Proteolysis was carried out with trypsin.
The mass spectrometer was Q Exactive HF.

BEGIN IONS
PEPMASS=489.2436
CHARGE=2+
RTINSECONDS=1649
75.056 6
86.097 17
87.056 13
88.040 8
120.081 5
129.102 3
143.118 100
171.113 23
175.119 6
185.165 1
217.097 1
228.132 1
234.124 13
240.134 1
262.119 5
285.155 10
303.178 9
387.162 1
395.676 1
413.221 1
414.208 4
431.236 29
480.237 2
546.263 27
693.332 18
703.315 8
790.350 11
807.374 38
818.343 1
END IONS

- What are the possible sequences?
  LGNFNGAER
Conf.: fairly high, 95%

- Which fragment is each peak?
  175.12 = y1 | 693.33 = y6 | 807.37 = y7 | 171.11 = b2 | 285.16 = b3 | 546.26 = b5 | 790.35 = y7-NH3 | 395.68 = y7-NH3++ | 414.21 = b4-H2O | 143.12 = a2 | 480.24 = p-H2O++ | 234.12 = internal NF-CO | 262.12 = internal NF | 86.10 = imm(L/I) | 87.06 = imm(N) | 120.08 = imm(F)

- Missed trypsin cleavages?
  None were missed.

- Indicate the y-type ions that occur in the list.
  y1, y6 and y7.

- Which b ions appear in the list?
  b2, b3 and b5.

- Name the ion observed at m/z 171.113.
  The identity of the m/z 171.113 peak is b2: the first 2 residues (LG), charge 1+.